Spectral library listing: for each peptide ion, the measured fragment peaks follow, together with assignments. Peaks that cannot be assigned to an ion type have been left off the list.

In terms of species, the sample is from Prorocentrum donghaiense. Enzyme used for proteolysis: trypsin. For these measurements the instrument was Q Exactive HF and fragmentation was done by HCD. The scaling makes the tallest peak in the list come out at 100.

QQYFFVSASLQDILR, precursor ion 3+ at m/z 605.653
101.071 13 a1
120.081 100 immonium F
136.075 44 immonium Y
159.077 8 internal-SA
173.128 14 internal-SL-CO
175.119 33 y1
201.123 8 internal-SL
401.286 32 y3
402.173 8 b3-H2O
403.160 25 b3-NH3
516.313 25 y4
549.245 8 b4-H2O
567.252 11 b4
644.369 60 y5
696.311 13 b5-H2O
714.324 11 b5
757.454 9 y6
844.484 28 y7
1002.550 23 y9
Certainty: 0.99

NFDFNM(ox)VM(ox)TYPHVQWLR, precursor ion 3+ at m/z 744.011
101.071 2 immonium Q
110.071 6 immonium H
120.081 98 immonium F
136.075 19 immonium Y
158.092 2 y1-NH3
159.091 2 immonium W
175.119 23 y1
219.114 5 internal-M(ox)V-CO
231.079 2 internal-M(ox)T-H2O
234.123 100 a2
245.091 23 b2-NH3
247.110 5 internal-M(ox)V
249.090 4 internal-M(ox)T
262.085 13 internal-NM(ox)
262.118 42 b2
288.202 6 y2
359.134 5 b3-H2O
360.118 7 b3-NH3
361.152 4 internal-NM(ox)V
377.144 22 b3
409.152 5 internal-FNM(ox)
474.280 10 y3
524.177 8 internal-DFNM(ox)
602.339 21 y4
701.409 14 y5
838.469 8 y6
918.483 2 y7-NH3
935.518 77 y7
1098.585 14 y8
1199.630 15 y9
1282.666 14 y10-CH4SO
1346.667 7 y10
1445.729 2 y11
Certainty: 0.99